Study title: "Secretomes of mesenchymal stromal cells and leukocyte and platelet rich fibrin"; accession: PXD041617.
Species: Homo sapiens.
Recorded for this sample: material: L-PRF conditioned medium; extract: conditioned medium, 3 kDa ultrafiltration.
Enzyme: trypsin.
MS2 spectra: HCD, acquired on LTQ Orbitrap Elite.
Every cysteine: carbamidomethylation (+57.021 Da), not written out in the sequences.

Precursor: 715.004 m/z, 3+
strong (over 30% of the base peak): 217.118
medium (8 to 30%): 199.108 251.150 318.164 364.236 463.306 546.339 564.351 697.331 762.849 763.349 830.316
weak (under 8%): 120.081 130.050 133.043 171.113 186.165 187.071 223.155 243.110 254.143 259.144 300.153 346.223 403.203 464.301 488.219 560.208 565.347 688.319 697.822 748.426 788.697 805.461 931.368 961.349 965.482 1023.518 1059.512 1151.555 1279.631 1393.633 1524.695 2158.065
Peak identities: 217.12 -> y2 +PT | 318.16 -> y3 +T | 251.15 -> b2 +HL | 364.24 -> b3 +I | 463.31 -> b4 +V | 564.35 -> b5 +T | 748.43 -> b7 +PS | 805.46 -> b8 +G | 965.48 -> b9 +C | 1151.56 -> b11 +GE | 1279.63 -> b12 +Q | 1393.63 -> b13 +N | 697.33 -> b13++ | 1524.70 -> b14 +M | 762.85 -> b14++ | 199.11 -> y2-H2O | 300.15 -> y3-H2O | 488.22 -> y5-H2O | 346.22 -> b3-H2O | 546.34 -> b5-H2O | 688.32 -> b13-H2O++ | 223.16 -> a2 | 171.11 -> IG internal | 187.07 -> GE internal | 243.11 -> QN internal | 403.20 -> IGMT internal | 133.04 -> Imm-C(cam) | 763.35 -> b14++ isotope
Best candidate: HLIVTPSGCGEQNMIGMTPT
Match probability: 99%
Mods: only the fixed ones | Chemical formula: C89H147N25O30S3 | Calculated monoisotopic mass: 2141.9908 Da | Bonds covered: 13 of 19 | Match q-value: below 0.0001 | Order not shown by the fragments: H1-L2, P6-S7, G10-E11, I15-M17, P19-T20